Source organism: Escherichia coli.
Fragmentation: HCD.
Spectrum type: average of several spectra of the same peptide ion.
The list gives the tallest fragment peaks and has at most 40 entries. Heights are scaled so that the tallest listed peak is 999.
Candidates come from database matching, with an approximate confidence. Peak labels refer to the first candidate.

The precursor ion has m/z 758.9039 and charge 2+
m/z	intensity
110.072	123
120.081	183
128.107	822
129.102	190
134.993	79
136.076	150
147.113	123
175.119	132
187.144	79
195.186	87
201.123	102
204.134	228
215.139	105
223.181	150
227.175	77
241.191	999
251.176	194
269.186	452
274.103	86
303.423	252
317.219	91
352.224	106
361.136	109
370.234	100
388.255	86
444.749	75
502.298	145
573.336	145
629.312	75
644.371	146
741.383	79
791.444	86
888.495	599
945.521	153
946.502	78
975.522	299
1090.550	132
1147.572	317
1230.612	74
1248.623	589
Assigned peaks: 147.113 [y1] | 204.134 [y2] | 317.219 [y3] | 388.255 [y4] | 502.298 [y5] | 573.336 [y6] | 644.371 [y7] | 791.444 [y8] | 888.495 [y9] | 444.749 [y9++] | 975.522 [y10] | 1090.550 [y11] | 1147.572 [y12] | 1248.623 [y13] | 269.186 [b2] | 370.234 [b3] | 629.312 [b6] | 129.102 [y1-H2O] | 1230.612 [y13-H2O] | 251.176 [b2-H2O] | 352.224 [b3-H2O] | 128.107 [a1] | 241.191 [a2] | 187.144 [int LT-CO] | 215.139 [int LT] | 274.103 [int TGD] | 361.136 [int TGDS] | 120.081 [F immonium]
Likeliest peptide: (prop)-VLTGDSPFAANALGK - 99%
Modified residues: propionylation on the N-terminus | Intensity explained: 82% | Backbone bonds with an ion: 13 of 14 | Stretches of unproven order: V1-L2